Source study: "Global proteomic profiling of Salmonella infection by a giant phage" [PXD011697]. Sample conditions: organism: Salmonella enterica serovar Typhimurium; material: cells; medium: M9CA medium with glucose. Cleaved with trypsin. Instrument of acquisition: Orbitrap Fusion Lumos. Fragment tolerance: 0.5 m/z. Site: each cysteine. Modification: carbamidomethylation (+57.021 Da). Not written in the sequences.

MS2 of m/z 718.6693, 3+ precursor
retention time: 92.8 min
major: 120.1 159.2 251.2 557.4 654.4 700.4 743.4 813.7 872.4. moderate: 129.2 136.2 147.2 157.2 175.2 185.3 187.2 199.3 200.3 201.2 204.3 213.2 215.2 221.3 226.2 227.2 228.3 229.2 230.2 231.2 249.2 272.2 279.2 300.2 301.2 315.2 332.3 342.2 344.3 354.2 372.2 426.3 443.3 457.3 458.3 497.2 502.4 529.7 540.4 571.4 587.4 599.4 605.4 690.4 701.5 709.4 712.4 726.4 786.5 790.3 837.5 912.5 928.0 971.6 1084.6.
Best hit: DYFANDAICLVEWPQQGK
Estimated probability: 99%
Mass error: -1.3 ppm
Share of listed intensity explained: 43%
Cleavages seen: 11 of 17
Precursor neutral mass: 2152.986 Da
Residues whose order the peaks leave open: D1-Y2, N5-C9, P14-Q15
Ion assignments: 557.4: y_5, 120.1: immonium F, 251.2: a_2, 743.4: y_6, 159.2: immonium W, 872.4: y_7, 129.2: y_1-H2O, 279.2: b_2, 971.6: y_8, 136.2: immonium Y, 332.3: y_3, 426.3: b_3, 372.2: y_6(2+), 315.2: y_3-NH3, 726.4: b_6 or y_6-NH3, 147.2: y_1, 540.4: y_5-NH3, 443.3: y_4-NH3, 1084.6: y_9, 497.2: b_4, 204.3: y_2